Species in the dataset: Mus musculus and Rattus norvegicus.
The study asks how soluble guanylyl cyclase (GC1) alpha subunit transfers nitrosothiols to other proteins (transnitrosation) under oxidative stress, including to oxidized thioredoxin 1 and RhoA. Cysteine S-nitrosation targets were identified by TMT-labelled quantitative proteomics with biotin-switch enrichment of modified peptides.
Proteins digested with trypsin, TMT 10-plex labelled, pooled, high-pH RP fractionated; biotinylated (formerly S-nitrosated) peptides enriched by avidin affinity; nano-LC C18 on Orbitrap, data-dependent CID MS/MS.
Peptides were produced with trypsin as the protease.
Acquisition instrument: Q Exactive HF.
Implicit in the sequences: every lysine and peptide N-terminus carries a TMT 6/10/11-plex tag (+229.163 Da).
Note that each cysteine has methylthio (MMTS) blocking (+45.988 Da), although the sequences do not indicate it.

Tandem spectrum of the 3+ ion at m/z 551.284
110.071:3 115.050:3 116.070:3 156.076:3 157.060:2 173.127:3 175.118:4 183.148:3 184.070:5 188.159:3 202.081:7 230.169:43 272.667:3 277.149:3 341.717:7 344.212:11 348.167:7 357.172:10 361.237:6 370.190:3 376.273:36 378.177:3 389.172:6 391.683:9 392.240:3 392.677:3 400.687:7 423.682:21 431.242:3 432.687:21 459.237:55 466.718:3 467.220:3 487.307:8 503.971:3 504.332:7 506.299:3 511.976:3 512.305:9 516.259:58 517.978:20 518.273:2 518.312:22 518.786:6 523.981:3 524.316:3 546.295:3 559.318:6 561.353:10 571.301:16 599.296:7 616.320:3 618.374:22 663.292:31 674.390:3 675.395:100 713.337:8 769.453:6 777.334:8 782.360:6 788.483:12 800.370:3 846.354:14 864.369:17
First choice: GGDGM(ox)NSIGGGQK (99%)
Theoretical neutral mass: 1650.8401 Da; Explained intensity: 65%; Measured neutral mass: 1650.830 Da
Ions assigned:
115.050 → int(GG)
184.070 → int(NS-H2O)
202.081 → int(NS)
230.169 → tag ion
272.667 → y3-NH3^2+
344.212 → b2
376.273 → y1
431.242 → a3
459.237 → b3
487.307 → y2-NH3
504.332 → y2
516.259 → b4
561.353 → y3
599.296 → b5-CH4SO
618.374 → y4
663.292 → b5
675.395 → y5
713.337 → b6-CH4SO
777.334 → b6
788.483 → y6
800.370 → b7-CH4SO
846.354 → b7-H2O
864.369 → b7